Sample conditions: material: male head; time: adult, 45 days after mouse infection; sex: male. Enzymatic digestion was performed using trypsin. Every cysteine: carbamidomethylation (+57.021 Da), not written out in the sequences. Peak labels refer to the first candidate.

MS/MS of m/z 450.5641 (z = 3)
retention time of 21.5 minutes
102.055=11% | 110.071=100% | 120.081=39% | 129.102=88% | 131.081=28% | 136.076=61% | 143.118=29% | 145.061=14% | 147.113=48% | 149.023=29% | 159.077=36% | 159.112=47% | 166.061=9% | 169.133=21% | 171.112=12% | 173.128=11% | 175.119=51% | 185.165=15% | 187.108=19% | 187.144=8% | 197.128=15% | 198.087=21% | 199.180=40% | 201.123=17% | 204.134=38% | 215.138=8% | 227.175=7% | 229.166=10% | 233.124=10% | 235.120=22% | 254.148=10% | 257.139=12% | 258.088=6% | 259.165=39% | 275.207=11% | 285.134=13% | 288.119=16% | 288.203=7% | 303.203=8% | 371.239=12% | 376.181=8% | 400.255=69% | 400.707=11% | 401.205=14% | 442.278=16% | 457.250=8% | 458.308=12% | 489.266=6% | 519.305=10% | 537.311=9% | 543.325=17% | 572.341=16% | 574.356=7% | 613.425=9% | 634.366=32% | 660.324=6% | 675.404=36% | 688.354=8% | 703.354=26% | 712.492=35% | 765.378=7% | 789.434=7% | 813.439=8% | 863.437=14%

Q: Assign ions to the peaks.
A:
y1 +K 147.113
y2 +G 204.134
y3 +V 303.203
y4 +P 400.255
y5 +H 537.311
y6 +P 634.366
y8 +DN 863.437
b2 +TG 159.077
y1-H2O 129.102
y2-NH3 187.108
b3-H2O 254.148
a2 131.081
immonium H 110.071

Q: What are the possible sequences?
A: TGIGSADNPHPVGK, confident

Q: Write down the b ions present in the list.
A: b2.

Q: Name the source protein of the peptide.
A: SPRY domain containing protein (A0A3Q0KUE6), residues 623 to 636 (shared; other genes: 2).

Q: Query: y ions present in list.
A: y1, y2, y3, y4, y5, y6 and y8.

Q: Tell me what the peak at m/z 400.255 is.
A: The signal at m/z 400.255 corresponds to y4, namely the last 4 residues (PVGK), charge 1+.